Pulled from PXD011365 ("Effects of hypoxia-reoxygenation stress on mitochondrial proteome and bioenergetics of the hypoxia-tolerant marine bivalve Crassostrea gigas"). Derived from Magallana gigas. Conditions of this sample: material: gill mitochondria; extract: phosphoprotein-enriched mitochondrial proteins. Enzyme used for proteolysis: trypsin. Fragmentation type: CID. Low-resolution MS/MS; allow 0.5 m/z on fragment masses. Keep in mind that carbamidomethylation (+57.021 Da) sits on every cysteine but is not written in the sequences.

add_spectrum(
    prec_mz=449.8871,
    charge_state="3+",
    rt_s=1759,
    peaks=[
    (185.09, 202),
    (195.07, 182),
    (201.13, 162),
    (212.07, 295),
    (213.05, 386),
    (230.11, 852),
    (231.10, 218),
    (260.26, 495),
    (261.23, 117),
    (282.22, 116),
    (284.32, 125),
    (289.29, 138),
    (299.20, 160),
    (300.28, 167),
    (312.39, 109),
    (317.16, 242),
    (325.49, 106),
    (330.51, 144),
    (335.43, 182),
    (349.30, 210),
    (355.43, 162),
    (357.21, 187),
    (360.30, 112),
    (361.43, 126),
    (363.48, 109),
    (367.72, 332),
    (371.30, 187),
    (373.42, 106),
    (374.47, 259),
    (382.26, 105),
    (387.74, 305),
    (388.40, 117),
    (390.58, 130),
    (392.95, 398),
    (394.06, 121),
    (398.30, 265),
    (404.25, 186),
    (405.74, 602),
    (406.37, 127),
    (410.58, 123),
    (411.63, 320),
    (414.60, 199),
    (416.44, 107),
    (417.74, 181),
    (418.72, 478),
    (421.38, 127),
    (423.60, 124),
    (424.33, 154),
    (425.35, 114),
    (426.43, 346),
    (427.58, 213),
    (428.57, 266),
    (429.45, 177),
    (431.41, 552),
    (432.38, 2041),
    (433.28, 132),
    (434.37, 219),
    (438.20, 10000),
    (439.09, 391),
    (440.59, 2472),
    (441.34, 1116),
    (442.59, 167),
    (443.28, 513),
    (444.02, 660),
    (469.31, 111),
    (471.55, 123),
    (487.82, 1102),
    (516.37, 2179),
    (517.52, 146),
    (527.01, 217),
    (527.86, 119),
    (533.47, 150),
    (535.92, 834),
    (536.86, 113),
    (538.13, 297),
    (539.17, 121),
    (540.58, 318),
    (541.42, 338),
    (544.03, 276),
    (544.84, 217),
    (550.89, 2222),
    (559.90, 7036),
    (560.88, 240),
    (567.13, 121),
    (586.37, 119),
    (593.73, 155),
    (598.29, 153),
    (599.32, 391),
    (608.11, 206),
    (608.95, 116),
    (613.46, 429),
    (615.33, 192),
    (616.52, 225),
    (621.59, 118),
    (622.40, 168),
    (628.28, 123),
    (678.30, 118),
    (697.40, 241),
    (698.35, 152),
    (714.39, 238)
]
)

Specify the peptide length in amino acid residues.
Number of residues: 12.

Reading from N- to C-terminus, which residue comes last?
K, that is, lysine.

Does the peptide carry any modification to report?
No modification to report.

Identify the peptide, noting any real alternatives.
DNSGSIDRNELK, 99%

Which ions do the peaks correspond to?
ion	m/z
y2	260.26
y6²⁺	387.74
y8²⁺	487.82
y9²⁺	516.37
y10²⁺	559.90
b2	230.11
b3	317.16
y10-H2O²⁺	550.89
b2-H2O	212.07
b10-H2O²⁺	535.92

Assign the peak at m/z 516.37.
At m/z 516.37 the ion is y9²⁺, which denotes the last 9 residues (GSIDRNELK), charge 2+.

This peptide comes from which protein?
EF-hand domain-containing protein (A0A8W8MVB7), residues 122 to 133; the same sequence is also encoded elsewhere (other genes: 2).